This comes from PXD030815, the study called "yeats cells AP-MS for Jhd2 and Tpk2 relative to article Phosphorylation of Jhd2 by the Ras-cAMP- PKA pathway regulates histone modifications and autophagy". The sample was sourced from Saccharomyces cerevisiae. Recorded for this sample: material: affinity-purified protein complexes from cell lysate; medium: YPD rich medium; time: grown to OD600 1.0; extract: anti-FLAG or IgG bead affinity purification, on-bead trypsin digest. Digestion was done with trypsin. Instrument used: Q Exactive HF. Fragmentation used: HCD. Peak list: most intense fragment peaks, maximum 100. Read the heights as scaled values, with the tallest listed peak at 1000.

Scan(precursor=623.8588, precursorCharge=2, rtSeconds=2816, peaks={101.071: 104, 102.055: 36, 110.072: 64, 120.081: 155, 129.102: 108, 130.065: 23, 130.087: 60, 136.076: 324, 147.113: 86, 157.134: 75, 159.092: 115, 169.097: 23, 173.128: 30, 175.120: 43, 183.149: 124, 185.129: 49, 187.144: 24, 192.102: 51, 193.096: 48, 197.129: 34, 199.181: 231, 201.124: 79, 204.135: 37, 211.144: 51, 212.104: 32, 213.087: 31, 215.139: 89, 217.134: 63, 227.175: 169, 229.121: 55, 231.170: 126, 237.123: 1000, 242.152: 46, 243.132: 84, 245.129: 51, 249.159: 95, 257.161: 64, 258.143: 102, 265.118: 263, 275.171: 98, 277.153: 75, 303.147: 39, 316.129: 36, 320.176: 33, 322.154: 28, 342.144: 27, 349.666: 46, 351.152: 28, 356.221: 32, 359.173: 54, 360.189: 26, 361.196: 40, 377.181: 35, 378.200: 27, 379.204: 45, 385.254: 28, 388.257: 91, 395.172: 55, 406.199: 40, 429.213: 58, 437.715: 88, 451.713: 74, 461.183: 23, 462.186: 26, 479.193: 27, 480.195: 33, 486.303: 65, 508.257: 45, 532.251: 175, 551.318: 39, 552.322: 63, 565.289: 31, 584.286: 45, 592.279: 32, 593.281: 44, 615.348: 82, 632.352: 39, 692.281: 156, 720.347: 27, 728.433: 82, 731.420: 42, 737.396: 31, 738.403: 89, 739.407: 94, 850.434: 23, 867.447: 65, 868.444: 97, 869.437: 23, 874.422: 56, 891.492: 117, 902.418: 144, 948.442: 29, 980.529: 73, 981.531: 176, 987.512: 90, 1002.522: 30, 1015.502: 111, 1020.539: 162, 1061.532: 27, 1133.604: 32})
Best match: ILEYIETPLR (prob. 99%)
PTMs: none; Theoretical neutral mass: 1245.6969 Da; Precursor error: +4.9 ppm; Share of listed intensity explained: 18%; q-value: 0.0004; Source protein: AP-1 complex subunit beta-1 (APL2, P36000); Species: Saccharomyces cerevisiae; Measured neutral mass: 1245.703 Da
Peaks accounted for: imm(E) (102.055); imm(Y) (136.076); y1 (175.120); a2 (199.181); b2 (227.175); b3 (356.221); y3 (385.254); y4 (486.303); y5 (615.348); y6 (728.433); y7 (891.492); y8-H2O (1002.522); y8 (1020.539); y9 (1133.604)